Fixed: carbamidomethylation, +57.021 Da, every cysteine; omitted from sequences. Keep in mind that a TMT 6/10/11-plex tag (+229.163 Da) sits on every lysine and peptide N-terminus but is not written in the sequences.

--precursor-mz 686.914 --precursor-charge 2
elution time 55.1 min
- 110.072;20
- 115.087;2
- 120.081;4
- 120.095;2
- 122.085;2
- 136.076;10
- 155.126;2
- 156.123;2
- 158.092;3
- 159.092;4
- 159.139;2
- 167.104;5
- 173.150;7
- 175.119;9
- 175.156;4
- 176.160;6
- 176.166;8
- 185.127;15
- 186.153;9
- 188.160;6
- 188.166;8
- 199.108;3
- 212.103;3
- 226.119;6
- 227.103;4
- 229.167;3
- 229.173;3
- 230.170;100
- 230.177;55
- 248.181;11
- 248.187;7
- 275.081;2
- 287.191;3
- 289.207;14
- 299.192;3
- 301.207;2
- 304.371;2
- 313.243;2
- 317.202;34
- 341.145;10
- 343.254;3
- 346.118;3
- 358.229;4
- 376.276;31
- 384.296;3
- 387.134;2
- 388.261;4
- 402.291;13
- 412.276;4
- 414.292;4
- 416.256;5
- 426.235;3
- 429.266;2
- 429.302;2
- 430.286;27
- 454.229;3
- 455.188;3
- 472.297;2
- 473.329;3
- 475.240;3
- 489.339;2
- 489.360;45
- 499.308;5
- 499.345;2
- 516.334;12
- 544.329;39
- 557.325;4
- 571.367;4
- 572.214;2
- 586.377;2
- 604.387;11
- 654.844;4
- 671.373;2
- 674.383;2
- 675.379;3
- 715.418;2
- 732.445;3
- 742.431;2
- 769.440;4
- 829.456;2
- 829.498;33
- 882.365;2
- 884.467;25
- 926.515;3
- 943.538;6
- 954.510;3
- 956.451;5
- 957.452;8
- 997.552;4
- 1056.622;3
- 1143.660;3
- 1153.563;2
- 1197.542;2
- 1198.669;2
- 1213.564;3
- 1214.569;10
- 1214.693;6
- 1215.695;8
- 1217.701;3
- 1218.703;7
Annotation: 230.17 tag ion | 489.36 y2 | 544.33 b3 | 317.20 b1 | 829.50 y5 | 376.28 y1 | 430.29 b2 | 884.47 b6 | 289.21 a1 | 402.29 a2 | 516.33 a3 | 604.39 y3 | 341.15 int PQD | 943.54 y6 | 412.28 b2-H2O | 997.55 b7 | 769.44 b5 | 732.45 y4 | 454.23 int PQDI | 926.52 y6-NH3 | 1056.62 y7 | 455.19 int NPQD | 586.38 y3-H2O | 715.42 y4-NH3
Likeliest peptide: SLNPQDIK
Confidence in the match: very high, 99%
Other contenders: none close
Modifications: only the fixed ones; Molecular formula: C55[13C]8H107N13[15N]2O18; Theoretical neutral mass: 1371.8128 Da; Matched intensity: 53%; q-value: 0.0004; Source protein: EH domain-binding protein 1 (EHBP1, Q8NDI1); Location: 494-501; Species: Homo sapiens; Neutral mass: 1371.813 Da; Order not fixed by the main ion series: none

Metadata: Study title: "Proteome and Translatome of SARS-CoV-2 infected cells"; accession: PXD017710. Sample from Homo sapiens. Sample details: run type: fraction series; material: cells; fraction: 5. Enzyme used for proteolysis: trypsin. Instrument = Q Exactive HF; fragmentation = HCD.